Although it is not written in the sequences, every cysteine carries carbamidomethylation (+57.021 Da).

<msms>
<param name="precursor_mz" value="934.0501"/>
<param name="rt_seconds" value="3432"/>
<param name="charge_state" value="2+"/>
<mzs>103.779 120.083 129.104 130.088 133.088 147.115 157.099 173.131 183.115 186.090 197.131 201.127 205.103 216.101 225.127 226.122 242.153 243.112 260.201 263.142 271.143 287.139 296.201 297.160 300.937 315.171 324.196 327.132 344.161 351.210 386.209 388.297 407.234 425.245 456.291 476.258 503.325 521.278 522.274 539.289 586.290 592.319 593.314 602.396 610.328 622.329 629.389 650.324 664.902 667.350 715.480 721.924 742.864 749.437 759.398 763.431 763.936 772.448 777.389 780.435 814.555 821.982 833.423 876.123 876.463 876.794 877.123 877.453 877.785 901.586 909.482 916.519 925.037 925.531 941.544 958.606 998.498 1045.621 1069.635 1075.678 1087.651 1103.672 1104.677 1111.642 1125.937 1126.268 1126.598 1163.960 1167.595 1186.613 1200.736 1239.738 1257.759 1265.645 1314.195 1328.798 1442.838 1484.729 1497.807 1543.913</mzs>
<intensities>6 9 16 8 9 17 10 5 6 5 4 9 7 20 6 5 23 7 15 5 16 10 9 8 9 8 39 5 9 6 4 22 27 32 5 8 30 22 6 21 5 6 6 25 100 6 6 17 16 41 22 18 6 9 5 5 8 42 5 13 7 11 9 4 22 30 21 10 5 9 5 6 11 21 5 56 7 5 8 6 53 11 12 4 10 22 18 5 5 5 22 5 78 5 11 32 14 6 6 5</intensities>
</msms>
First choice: [Gln->pyro-Glu]-QIVTNAGLEGSVIVDKLK
Probability correct: 90%
Mods: cyclisation to pyroglutamate on the N-terminus
Mass error: +21.1 ppm
Intensity explained: 72%
Taxon: Carnobacterium divergens
Neutral mass: 1866.086 Da
Residues whose order the peaks leave open: Q1-I2
Assigned peaks:
m/z 129.104: y1-H2O+
m/z 130.088: y1-NH3+
m/z 147.115: y1+
m/z 173.131: VT-CO internal
m/z 183.115: VT-H2O internal
m/z 186.090: NA internal
m/z 197.131: a2+
m/z 201.127: VT internal
m/z 216.101: TN internal
m/z 225.127: b2+
m/z 242.153: AGL internal
m/z 243.112: NAG internal
m/z 260.201: y2+
m/z 287.139: TNA internal
m/z 296.201: a3+
m/z 297.160: VTN-H2O internal
m/z 315.171: VTN internal
m/z 324.196: b3+
m/z 344.161: TNAG internal
m/z 386.209: VTNA internal
m/z 388.297: y3+
m/z 407.234: b4-H2O+
m/z 425.245: b4+
m/z 456.291: IVDK internal
m/z 503.325: y4+
m/z 521.278: b5-H2O+
m/z 539.289: b5+
m/z 592.319: b6-H2O+
m/z 602.396: y5+
m/z 610.328: b6+
m/z 629.389: y12++
m/z 650.324: b7-NH3+
m/z 664.902: y13++
m/z 667.350: b7+
m/z 715.480: y6+
m/z 721.924: y14++
m/z 763.936: y15-NH3++
m/z 772.448: y15++
m/z 780.435: b8+
m/z 814.555: y7+
m/z 821.982: y16++
m/z 901.586: y8+
m/z 909.482: b9+
m/z 925.037: precursor-H2O++
m/z 925.531: precursor-NH3++
m/z 958.606: y9+
m/z 1069.635: y10-H2O+
m/z 1087.651: y10+
m/z 1200.736: y11+
m/z 1239.738: y12-H2O+
m/z 1257.759: y12+
m/z 1328.798: y13+
m/z 1442.838: y14+

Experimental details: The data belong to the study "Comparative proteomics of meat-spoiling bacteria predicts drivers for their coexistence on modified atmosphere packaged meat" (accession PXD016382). The sample: material: bacterial cells; medium: meat simulation medium; time: exponential growth phase. Proteolytic enzyme: trypsin. MS/MS on Q Exactive HF-X, fragmentation by HCD.